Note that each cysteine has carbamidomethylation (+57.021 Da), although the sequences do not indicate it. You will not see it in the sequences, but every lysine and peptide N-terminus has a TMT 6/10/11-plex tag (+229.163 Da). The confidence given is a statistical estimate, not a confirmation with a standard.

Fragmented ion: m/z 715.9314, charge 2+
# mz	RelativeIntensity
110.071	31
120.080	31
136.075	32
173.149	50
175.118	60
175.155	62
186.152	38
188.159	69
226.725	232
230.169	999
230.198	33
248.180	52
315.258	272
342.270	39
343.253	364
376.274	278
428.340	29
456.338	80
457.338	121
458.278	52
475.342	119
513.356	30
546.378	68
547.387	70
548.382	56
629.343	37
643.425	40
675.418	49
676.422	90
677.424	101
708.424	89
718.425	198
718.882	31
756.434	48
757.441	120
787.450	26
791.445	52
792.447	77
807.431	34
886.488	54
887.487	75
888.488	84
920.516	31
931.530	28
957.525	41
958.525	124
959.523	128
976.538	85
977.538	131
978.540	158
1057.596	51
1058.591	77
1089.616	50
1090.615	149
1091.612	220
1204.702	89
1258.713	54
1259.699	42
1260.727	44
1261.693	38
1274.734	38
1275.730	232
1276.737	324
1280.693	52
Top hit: IIGQDEAVK - 99%
PTMs: only the fixed ones
Elemental formula: C58[13C]8H113N13[15N]2O19
Monoisotopic mass: 1429.8546 Da
Share of listed intensity explained: 38%
Bond coverage: 7 of 8
From protein: Chaperone protein ClpC1, chloroplastic (CLPC1, Q9FI56)
Species: Arabidopsis thaliana
Annotated peaks: 230.169 = tag ion | 343.253 = b1 | 376.274 = y1 | 315.258 = a1 | 457.338 = y2-H2O | 475.342 = y2 | 456.338 = b2 | 546.378 = y3 | 675.418 = y4 | 756.434 = b5 | 957.525 = y7-H2O | 513.356 = b3 | 428.340 = a2

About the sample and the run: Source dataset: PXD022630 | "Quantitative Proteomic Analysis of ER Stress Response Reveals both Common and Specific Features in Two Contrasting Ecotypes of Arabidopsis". The sample is from Arabidopsis thaliana. Experimental condition: material: whole seedlings. The peptides come from proteins digested with trypsin. Data were collected with HCD fragmentation on Q Exactive.